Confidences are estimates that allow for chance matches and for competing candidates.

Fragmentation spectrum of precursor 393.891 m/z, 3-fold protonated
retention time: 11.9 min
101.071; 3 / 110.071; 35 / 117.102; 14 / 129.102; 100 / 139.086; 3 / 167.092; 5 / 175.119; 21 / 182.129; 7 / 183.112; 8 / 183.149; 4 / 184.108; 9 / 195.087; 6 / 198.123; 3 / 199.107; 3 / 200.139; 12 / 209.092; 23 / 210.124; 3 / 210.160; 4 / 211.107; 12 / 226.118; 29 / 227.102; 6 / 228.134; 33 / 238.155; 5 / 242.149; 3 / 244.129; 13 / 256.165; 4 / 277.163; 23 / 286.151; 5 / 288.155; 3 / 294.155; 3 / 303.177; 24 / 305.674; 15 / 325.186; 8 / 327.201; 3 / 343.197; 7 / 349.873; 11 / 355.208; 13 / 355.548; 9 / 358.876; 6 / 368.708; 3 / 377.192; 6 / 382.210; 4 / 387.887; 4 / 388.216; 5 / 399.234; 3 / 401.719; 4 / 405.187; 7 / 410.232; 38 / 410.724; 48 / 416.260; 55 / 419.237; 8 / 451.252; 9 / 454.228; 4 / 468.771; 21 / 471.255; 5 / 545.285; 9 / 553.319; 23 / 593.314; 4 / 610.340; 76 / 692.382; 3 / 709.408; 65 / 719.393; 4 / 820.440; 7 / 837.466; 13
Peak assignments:
* 175.119 = y1 +R
* 303.177 = y2 +Q
* 416.260 = y3 +L
* 553.319 = y4 +H
* 277.163 = y4(2+)
* 610.340 = y5 +G
* 305.674 = y5(2+)
* 709.408 = y6 +V
* 355.208 = y6(2+)
* 837.466 = y7 +Q
* 419.237 = y7(2+)
* 468.771 = y8(2+) +V
* 355.548 = y9(3+) +K
* 244.129 = b2 +DK
* 343.197 = b3 +V
* 471.255 = b4 +Q
* 286.151 = y2-NH3
* 399.234 = y3-NH3
* 593.314 = y5-NH3
* 692.382 = y6-NH3
* 820.440 = y7-NH3
* 410.724 = y7-NH3(2+)
* 226.118 = b2-H2O
* 227.102 = b2-NH3
* 325.186 = b3-H2O
* 454.228 = b4-NH3
* 387.887 = parent-H2O(3+)
* 388.216 = parent-NH3(3+)
* 167.092 = int GH-CO
* 195.087 = int GH
* 200.139 = int VQ-CO
* 228.134 = int VQ
* 242.149 = int LQ
* 294.155 = int VGH
* 327.201 = int VQV
* 101.071 = immonium Q
* 110.071 = immonium H
Possible peptides:
1) DKVQVGHLQR	very strong, 99%
Formula: C50H86N18O15
Calculated mass: 1178.6520 Da
Matched intensity: 67%
Protein match: Xin actin-binding repeat-containing protein 1 (XIRP1, Q702N8)
Measured neutral mass: 1178.651 Da
Order not fixed by the main ion series: none

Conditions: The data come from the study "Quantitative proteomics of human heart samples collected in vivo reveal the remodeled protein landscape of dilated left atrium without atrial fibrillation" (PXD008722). The sample material stems from Homo sapiens. The sample: material: right atrium biopsy; clinical group: mitral valve regurgitation; fraction: 12. Protein cleavage by trypsin. Instrument: Q Exactive (fragmentation by HCD).